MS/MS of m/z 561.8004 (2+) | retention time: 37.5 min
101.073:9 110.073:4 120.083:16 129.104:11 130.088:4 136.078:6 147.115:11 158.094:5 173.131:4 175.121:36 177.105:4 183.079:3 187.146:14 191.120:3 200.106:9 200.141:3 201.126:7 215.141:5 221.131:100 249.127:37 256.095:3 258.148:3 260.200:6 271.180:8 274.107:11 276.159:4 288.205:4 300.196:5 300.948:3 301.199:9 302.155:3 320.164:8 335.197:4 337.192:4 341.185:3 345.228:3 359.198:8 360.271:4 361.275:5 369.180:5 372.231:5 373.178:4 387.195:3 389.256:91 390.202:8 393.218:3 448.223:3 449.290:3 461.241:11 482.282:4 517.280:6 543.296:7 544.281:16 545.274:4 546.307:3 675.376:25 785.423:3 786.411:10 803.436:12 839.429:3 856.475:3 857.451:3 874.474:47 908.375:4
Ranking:
- TFAQLTANEK, 0.99
Modifications: none
Chemical formula: C49H79N13O17
Monoisotopic mass: 1121.5717 Da
Precursor mass error: +13.0 ppm
Matched intensity: 57%
Bonds covered: 7 of 9
Residues the ladder does not order: T1-F2, L5-T6
Fragment annotation:
101.073 → immonium Q
120.083 → immonium F
129.104 → y1-H2O
130.088 → y1-NH3
147.115 → y1
187.146 → internal-LT-CO
200.106 → internal-AQ
215.141 → internal-LT
221.131 → a2
249.127 → b2
258.148 → y2-H2O
276.159 → y2
302.155 → b3-H2O
320.164 → b3
373.178 → y3-NH3
390.202 → y3
393.218 → y7-H2O^2
448.223 → b4
461.241 → y4
543.296 → b5-H2O
544.281 → b5-NH3
675.376 → y6
785.423 → y7-H2O
786.411 → y7-NH3
803.436 → y7
857.451 → y8-NH3
874.474 → y8

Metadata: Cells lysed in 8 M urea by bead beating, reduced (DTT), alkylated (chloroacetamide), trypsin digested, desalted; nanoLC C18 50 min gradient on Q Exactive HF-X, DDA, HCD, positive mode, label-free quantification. Conditions of this sample: material: bacterial cells; medium: meat simulation medium; time: exponential growth phase. Proteins were proteolysed with trypsin. Run on Q Exactive HF-X, fragmented with HCD.